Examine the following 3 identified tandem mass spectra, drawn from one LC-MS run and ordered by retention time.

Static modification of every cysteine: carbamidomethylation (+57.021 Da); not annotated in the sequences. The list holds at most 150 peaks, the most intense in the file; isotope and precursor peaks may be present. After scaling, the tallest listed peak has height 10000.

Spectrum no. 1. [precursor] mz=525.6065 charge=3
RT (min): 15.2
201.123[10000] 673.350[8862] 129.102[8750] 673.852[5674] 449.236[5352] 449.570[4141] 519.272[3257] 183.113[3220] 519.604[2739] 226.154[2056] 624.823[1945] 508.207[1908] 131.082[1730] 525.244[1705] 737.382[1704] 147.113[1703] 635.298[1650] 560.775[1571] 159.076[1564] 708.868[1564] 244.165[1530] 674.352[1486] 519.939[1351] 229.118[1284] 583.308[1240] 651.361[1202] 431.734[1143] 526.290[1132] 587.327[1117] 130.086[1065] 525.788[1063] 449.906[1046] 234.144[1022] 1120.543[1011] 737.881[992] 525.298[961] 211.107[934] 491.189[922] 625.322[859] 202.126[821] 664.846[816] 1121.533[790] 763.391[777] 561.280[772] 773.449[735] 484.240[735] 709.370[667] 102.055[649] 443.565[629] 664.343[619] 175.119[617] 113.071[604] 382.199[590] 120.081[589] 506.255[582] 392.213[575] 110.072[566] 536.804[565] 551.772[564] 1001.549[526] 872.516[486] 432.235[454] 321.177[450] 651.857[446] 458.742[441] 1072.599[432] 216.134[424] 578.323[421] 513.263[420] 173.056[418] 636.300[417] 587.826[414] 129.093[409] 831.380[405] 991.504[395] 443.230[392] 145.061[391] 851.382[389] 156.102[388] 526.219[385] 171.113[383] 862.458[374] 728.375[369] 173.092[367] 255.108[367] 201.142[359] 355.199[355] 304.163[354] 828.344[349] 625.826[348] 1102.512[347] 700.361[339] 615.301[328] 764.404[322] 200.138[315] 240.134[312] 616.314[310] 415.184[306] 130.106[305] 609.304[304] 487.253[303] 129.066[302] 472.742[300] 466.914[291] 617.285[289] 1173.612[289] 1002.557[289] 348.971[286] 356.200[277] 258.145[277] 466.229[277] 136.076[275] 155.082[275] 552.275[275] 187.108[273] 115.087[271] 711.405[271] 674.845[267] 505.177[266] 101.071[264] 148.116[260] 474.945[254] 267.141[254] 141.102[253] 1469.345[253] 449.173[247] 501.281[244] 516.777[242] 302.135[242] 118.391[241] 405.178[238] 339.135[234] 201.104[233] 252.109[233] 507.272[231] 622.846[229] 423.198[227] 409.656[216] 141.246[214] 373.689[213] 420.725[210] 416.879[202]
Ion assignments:
* 147.11 = y1+ +K
* 234.14 = y2+ +S
* 321.18 = y3+ +S
* 392.21 = y4+ +A
* 506.26 = y5+ +N
* 635.30 = y6+ +E
* 763.39 = y7+ +K
* 382.20 = y7++
* 862.46 = y8+ +V
* 431.73 = y8++
* 991.50 = y9+ +E
* 1120.54 = y10+ +E
* 560.78 = y10++
* 624.82 = y11++ +K
* 673.35 = y12++ +P
* 449.24 = y12+++
* 229.12 = b2+ +EV
* 583.31 = b5+ +PKE
* 129.10 = y1-H2O+
* 130.09 = y1-NH3+
* 216.13 = y2-H2O+
* 617.29 = y6-H2O+
* 373.69 = y7-NH3++
* 487.25 = y9-H2O++
* 551.77 = y10-H2O++
* 616.31 = y11-NH3++
* 664.34 = y12-H2O++
* 211.11 = b2-H2O+
* 102.06 = a1+
* 201.12 = a2+
* 519.27 = parent-H2O+++
* 131.08 = internal-AS-CO
* 159.08 = internal-AS
* 226.15 = internal-PK
* 240.13 = internal-KE-H2O
* 258.15 = internal-KE
* 355.20 = internal-PKE
* 484.24 = internal-PKEE
* 711.41 = internal-PKEEVK
* 130.11 = y1-H2O+ 13C
* 148.12 = y1+ 13C
* 202.13 = a2+ 13C
* 432.24 = y8++ 13C
* 449.57 = y12+++ 13C
* 449.91 = y12+++ 13C2
* 519.60 = parent-H2O+++ 13C
* 519.94 = parent-H2O+++ 13C2
* 552.28 = y10-H2O++ 13C
* 561.28 = y10++ 13C
* 625.32 = y11++ 13C
* 625.83 = y11++ 13C2
* 636.30 = y6+ 13C
* 664.85 = y12-H2O++ 13C
* 673.85 = y12++ 13C
* 674.35 = y12++ 13C2
Peptide: EVPKEEVKENASSK selected as M+1 (confidence 0.99)
Share of listed intensity explained: 66%; Measured neutral mass: 1573.798 Da (M+1 peak)

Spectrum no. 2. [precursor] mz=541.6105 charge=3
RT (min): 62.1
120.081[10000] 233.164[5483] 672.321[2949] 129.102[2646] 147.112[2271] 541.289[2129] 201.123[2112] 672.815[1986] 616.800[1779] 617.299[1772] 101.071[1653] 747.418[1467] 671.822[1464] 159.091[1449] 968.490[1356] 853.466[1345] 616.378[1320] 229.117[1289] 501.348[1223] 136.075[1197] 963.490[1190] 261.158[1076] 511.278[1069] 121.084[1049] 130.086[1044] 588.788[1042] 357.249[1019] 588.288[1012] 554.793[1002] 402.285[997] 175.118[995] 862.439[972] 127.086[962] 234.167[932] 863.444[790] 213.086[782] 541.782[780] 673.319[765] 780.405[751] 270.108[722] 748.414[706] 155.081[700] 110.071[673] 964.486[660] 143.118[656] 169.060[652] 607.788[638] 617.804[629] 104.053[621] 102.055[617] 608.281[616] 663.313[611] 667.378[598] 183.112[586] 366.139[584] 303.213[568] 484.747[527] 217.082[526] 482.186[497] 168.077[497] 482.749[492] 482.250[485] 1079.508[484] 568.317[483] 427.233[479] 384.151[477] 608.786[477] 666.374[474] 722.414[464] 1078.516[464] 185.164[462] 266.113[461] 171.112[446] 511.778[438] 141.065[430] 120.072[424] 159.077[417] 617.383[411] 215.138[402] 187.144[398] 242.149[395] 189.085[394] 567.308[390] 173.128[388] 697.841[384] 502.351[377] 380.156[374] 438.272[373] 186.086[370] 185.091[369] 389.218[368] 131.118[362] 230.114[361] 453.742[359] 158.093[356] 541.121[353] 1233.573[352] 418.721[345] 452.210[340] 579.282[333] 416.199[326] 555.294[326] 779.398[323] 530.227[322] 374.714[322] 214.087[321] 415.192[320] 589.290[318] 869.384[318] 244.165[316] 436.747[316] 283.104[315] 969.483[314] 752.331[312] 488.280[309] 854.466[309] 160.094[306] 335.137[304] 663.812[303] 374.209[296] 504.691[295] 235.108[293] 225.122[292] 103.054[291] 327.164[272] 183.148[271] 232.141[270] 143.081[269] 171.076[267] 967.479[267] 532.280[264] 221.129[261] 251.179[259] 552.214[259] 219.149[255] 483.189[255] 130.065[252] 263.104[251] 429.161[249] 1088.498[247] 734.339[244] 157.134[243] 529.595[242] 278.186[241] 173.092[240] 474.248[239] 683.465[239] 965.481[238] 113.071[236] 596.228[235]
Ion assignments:
* 147.11 = y1+ +K
* 303.21 = y2+ +R
* 402.29 = y3+ +V
* 501.35 = y4+ +V
* 251.18 = y4++
* 616.38 = y5+ +D
* 747.42 = y6+ +M
* 374.21 = y6++
* 862.44 = y7+ +D
* 963.49 = y8+ +T
* 482.25 = y8++
* 1078.52 = y9+ +D
* 588.29 = y10++ +P
* 616.80 = y11++ +G
* 261.16 = b2+ +FL
* 389.22 = b3+ +Q
* 129.10 = y1-H2O+
* 130.09 = y1-NH3+
* 579.28 = y10-H2O++
* 607.79 = y11-H2O++
* 608.28 = y11-NH3++
* 671.82 = y12-H2O++
* 672.32 = y12-NH3++
* 233.16 = a2+
* 127.09 = internal-GP-CO
* 155.08 = internal-GP
* 158.09 = internal-QG-CO
* 185.09 = internal-PD-CO
* 186.09 = internal-QG
* 189.09 = internal-DT-CO
* 213.09 = internal-PD
* 217.08 = internal-DT
* 242.15 = internal-LQ
* 270.11 = internal-GPD
* 429.16 = internal-PDTD
* 101.07 = Q immonium
* 104.05 = M immonium
* 120.08 = F immonium
* 121.08 = F immonium 13C
* 234.17 = a2+ 13C
* 374.71 = y6++ 13C
* 482.75 = y8++ 13C
* 502.35 = y4+ 13C
* 588.79 = y10++ 13C
* 589.29 = y10++ 13C2
* 608.79 = y11-NH3++ 13C
* 617.30 = y11++ 13C
* 617.38 = y5+ 13C
* 617.80 = y11++ 13C2
* 863.44 = y7+ 13C
* 964.49 = y8+ 13C
* 965.48 = y8+ 13C2
Peptide: FLQGPDTDMDVVRK selected as M+2 (confidence 0.99)
Share of listed intensity explained: 54%; Measured neutral mass: 1621.810 Da (M+2 peak)

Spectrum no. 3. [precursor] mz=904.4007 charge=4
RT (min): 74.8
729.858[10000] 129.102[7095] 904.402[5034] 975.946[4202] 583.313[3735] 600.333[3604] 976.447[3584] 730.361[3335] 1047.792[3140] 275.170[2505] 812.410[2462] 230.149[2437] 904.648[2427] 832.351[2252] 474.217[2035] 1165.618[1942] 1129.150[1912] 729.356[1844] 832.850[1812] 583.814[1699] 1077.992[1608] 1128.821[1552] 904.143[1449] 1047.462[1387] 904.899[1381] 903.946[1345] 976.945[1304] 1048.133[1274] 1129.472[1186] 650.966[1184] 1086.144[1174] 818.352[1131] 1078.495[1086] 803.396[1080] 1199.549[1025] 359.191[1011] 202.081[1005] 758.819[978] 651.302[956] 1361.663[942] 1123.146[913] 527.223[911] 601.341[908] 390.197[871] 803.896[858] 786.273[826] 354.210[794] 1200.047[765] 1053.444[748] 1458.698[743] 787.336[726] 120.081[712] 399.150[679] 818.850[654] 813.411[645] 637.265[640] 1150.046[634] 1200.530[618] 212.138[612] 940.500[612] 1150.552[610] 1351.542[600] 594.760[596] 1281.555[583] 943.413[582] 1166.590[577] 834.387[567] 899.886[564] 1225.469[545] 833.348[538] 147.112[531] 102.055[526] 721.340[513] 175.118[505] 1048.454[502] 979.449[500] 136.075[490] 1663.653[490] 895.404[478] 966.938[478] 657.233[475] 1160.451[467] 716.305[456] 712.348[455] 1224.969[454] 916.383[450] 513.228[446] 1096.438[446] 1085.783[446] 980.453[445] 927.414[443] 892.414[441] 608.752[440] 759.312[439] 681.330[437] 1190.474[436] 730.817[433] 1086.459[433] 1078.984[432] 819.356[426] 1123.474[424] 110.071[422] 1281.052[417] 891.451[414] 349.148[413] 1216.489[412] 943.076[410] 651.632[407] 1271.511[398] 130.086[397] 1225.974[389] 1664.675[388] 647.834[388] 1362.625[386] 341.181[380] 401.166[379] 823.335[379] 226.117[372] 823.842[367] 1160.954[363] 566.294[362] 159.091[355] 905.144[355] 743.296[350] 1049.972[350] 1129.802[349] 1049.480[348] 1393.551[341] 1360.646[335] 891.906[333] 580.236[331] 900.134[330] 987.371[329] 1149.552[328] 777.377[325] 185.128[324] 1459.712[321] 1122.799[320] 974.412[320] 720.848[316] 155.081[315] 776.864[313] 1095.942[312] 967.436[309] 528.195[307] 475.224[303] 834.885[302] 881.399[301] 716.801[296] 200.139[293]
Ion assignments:
* 147.11 = y1+ +K
* 275.17 = y3+ +GA
* 390.20 = y4+ +N(deam)
* 600.33 = y6+ +PL
* 812.41 = y8+ +PD
* 940.50 = y9+ +K
* 1165.62 = y12+ +PGA
* 583.31 = y12++
* 647.83 = y13++ +E
* 712.35 = y14++ +E
* 776.86 = y15++ +E
* 834.39 = y16++ +D
* 891.91 = y17++ +D
* 927.41 = y18++ +A
* 975.95 = y19++ +P
* 650.97 = y19+++
* 1049.48 = y20++ +F
* 1077.99 = y21++ +G
* 1199.55 = y23++ +GW
* 1281.05 = y24++ +Y
* 943.08 = y26+++ +EH
* 1047.46 = y29+++ +PTD
* 1128.82 = y31+++ +ED
* 230.15 = b2+ +TK
* 359.19 = b3+ +E
* 474.22 = b4+ +D
* 787.34 = b7+ +PTD
* 916.38 = b8+ +E
* 1053.44 = b9+ +H
* 527.22 = b9++
* 1216.49 = b10+ +Y
* 608.75 = b10++
* 637.27 = b11++ +G
* 758.82 = b13++ +WG
* 832.35 = b14++ +F
* 1095.94 = b19++
* 1160.45 = b20++ +E
* 1224.97 = b21++ +E
* 129.10 = y1-H2O+
* 130.09 = y1-NH3+
* 200.14 = y2-H2O+
* 966.94 = y19-H2O++
* 212.14 = b2-H2O+
* 341.18 = b3-H2O+
* 823.34 = b14-H2O++
* 899.89 = parent-NH3++++
* 904.14 = parent++++
* 155.08 = internal-PG
* 226.12 = internal-PGA
* 354.21 = internal-PGAK
* 399.15 = internal-PADD
* 528.20 = internal-PADDE
* 566.29 = internal-PGAKPD
* 580.24 = internal-PTDEH
* 657.23 = internal-PADDEE
* 743.30 = internal-PTDEHY
* 102.06 = E immonium
* 110.07 = H immonium
* 120.08 = F immonium
* 136.08 = Y immonium
* 159.09 = W immonium
* 475.22 = b4+ 13C
* 583.81 = y12++ 13C
* 601.34 = y6+ 13C
* 651.30 = y19+++ 13C
* 651.63 = y19+++ 13C2
* 813.41 = y8+ 13C
* 823.84 = b14-H2O++ 13C
* 832.85 = b14++ 13C
* 833.35 = b14++ 13C2
* 834.89 = y16++ 13C
* 892.41 = y17++ 13C
* 900.13 = parent-NH3++++ 13C
* 904.40 = parent++++ 13C
* 904.65 = parent++++ 13C2
* 904.90 = parent++++ 13C3
* 943.41 = y26+++ 13C
* 967.44 = y19-H2O++ 13C
* 976.45 = y19++ 13C
* 976.95 = y19++ 13C2
* 1047.79 = y29+++ 13C
* 1048.13 = y29+++ 13C2
* 1049.97 = y20++ 13C
* 1078.50 = y21++ 13C
* 1096.44 = b19++ 13C
* 1129.15 = y31+++ 13C
* 1160.95 = b20++ 13C
* 1200.05 = y23++ 13C
* 1225.47 = b21++ 13C
* 1225.97 = b21++ 13C2
* 1281.56 = y24++ 13C
Peptide: TKEDPTDEHYGWGFPADDEEEPGAKPDPLN(deam)GAK selected as M+1 (confidence 0.90)
Share of listed intensity explained: 68%; Measured neutral mass: 3613.574 Da (M+1 peak)

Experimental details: The material is from Marchantia polymorpha. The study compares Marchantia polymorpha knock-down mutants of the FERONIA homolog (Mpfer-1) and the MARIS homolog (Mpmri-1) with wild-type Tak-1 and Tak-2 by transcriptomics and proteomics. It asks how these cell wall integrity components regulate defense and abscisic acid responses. Recorded for this sample: run type: fraction series; material: thallus with rhizoids; pooled conditions: Tak-1, Tak-2, Mpfer-1, Mpmri-1; extract: strong cation exchange fractionation; fraction: SCX fraction 7. The sample was digested using trypsin. Data were collected with HCD fragmentation on Q Exactive Plus.